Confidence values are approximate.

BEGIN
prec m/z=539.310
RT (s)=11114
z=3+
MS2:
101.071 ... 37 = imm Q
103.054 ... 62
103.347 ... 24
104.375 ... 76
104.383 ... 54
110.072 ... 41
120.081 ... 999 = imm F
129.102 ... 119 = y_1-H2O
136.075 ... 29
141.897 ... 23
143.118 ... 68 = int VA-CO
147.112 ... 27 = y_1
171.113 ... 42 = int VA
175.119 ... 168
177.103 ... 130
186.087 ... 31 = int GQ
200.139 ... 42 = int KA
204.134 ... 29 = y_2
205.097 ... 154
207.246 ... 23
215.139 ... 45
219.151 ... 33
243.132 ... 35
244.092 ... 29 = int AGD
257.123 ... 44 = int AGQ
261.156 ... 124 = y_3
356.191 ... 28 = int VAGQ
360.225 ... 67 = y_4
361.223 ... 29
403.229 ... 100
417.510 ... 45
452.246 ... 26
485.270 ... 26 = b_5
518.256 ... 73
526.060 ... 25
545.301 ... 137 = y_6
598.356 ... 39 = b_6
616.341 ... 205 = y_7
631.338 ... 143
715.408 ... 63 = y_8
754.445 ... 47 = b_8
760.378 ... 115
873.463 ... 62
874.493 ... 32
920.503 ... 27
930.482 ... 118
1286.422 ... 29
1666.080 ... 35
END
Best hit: IKAGDLVGFVAGQVGGK
Posterior probability: 99%
PTMs: none; Molecular formula: C73H122N20O21; Source protein: Alanine--tRNA ligase (alaS, Q7WHL6); Location: 825-841; Species: Bordetella bronchiseptica; Measured neutral mass: 1614.908 Da
Probably co-isolated: FGLELDLDR (2+, m/z 539.28): y_1 175.119, b_2 205.097, y_3 403.229, y_4 518.256, y_5 631.338, y_6 760.378, y_7 873.463, y_8 930.482

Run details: Sample origin: Bordetella bronchiseptica. Sample conditions: material: cells; medium: Stainer-Scholte medium. The protein sample was treated with trypsin for digestion. Analysis was carried out on Q Exactive.